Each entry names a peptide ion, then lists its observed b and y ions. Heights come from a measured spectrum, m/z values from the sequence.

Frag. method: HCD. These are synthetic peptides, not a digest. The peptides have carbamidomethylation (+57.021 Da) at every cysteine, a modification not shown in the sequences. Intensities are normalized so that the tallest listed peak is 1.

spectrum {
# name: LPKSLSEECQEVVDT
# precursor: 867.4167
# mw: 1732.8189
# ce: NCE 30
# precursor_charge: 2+
#mass,RelativeIntensity,Ion
120.066,0.080,y1
211.144,0.060,b2
235.092,0.300,y2
334.161,0.100,y3
339.239,0.100,b3
426.271,0.080,b4
433.229,0.030,y4
442.740,0.010,b8++
522.755,0.050,b9++
539.355,0.130,b5
562.272,0.020,y5
586.784,0.230,b10++
626.387,0.090,b6
651.306,1.000,b11++
700.840,0.380,b12++
750.374,0.050,b13++
755.430,0.140,b7
807.888,0.090,b14++
810.875,0.010,y14++
884.472,0.150,b8
1044.503,0.100,b9
1172.562,0.110,b10
1301.604,0.260,b11
1400.673,0.230,b12
1499.741,0.050,b13
}

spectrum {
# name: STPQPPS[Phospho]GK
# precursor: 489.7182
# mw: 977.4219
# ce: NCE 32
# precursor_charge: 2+
#mass,RelativeIntensity,Ion
147.113,0.130,y1
189.087,0.440,b2
395.678,0.210,y7++
565.238,1.000,y5
790.349,0.360,y7
}

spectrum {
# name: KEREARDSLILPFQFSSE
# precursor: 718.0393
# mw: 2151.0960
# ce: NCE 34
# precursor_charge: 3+
#mass,RelativeIntensity,Ion
148.060,0.390,y1
235.092,0.490,y2
322.124,0.100,y3
414.246,0.020,b3
443.230,0.060,b7++
469.193,0.040,y4
486.746,0.020,b8++
543.289,0.140,b4
597.251,0.010,y5
599.831,0.390,b10++
656.373,1.000,b11++
704.899,0.070,b12++
770.427,0.040,b6
778.433,0.410,b13++
841.373,0.030,y7
842.462,0.550,b14++
885.454,0.020,b7
915.997,0.100,b15++
959.513,0.040,b16++
}

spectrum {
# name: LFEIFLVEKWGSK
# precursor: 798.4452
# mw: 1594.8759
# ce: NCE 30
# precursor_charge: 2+
#mass,RelativeIntensity,Ion
147.113,0.130,y1
261.160,0.750,b2
291.166,0.110,y3
390.202,1.000,b3
477.246,0.200,y4
503.286,0.300,b4
603.848,0.110,y10++
605.341,0.260,y5
650.355,0.230,b5
668.369,0.330,y11++
734.383,0.350,y6
741.903,0.210,y12++
833.452,0.610,y7
862.507,0.100,b7
946.536,0.700,y8
1093.604,0.930,y9
1206.688,0.360,y10
1335.731,0.340,y11
}

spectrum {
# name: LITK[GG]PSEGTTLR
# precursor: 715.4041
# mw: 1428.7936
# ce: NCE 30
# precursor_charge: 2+
#mass,RelativeIntensity,Ion
175.119,0.020,y1
227.175,0.050,b2
328.223,0.030,b3
430.727,0.020,y8++
547.320,0.040,y5
551.796,0.120,y9++
570.361,0.070,b4
602.320,0.130,y10++
658.862,0.020,y11++
676.362,0.020,y6
763.394,0.040,y7
860.447,1.000,y8
1102.585,0.060,y9
1203.633,0.180,y10
}

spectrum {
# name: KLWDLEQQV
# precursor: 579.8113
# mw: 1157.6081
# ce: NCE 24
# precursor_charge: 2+
#mass,RelativeIntensity,Ion
118.086,0.250,y1
242.186,0.180,b2
246.145,0.400,y2
374.203,0.160,y3
393.213,0.260,b6++
428.266,0.350,b3
457.243,0.370,b7++
521.272,0.430,b8++
543.293,0.240,b4
656.377,0.460,b5
785.419,1.000,b6
913.478,0.770,b7
1041.536,0.540,b8
}

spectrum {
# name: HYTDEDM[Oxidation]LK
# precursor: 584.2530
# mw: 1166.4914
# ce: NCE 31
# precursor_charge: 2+
#mass,RelativeIntensity,Ion
147.113,0.213,y1
260.197,0.085,y2
301.130,1.000,b2
402.177,0.043,b3
407.232,0.128,y3
454.658,0.043,b7++
517.204,0.128,b4
522.259,0.064,y4
646.247,0.043,b5
651.302,0.149,y5
761.274,0.213,b6
766.329,0.106,y6
867.376,0.745,y7
908.309,0.149,b7
1021.393,0.064,b8
1030.440,0.489,y8
}

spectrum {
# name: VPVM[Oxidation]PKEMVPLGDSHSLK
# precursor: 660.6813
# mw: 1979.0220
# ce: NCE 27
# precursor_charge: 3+
#mass,RelativeIntensity,Ion
147.113,0.040,y1
197.128,0.060,b2
296.197,0.020,b3
347.229,0.030,y3
399.215,0.020,b7++
443.232,0.080,b4
464.735,0.130,b8++
477.256,1.000,y9++
514.269,0.200,b9++
526.790,0.020,y10++
562.796,0.060,b10++
571.320,0.050,y5
619.338,0.040,b11++
668.380,0.020,b6
686.347,0.030,y6
743.368,0.270,y7
748.878,0.010,b14++
769.406,0.060,y14++
797.423,0.030,b7
842.923,0.040,y15++
856.452,0.140,y8
860.923,0.020,b16++
892.458,0.100,y16++
917.466,0.020,b17++
928.463,0.130,b8
940.984,0.070,y17++
953.505,0.730,y9
1027.531,0.350,b9
1052.573,0.020,y10
}

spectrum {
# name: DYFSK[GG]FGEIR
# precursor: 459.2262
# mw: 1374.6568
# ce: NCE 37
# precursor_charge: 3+
#mass,RelativeIntensity,Ion
175.119,0.210,y1
279.098,0.150,b2
288.203,0.490,y2
417.246,0.070,y3
426.166,0.020,b3
432.240,0.040,y6++
474.267,0.680,y4
475.756,0.030,y7++
621.336,1.000,y5
863.473,0.110,y6
950.505,0.140,y7
}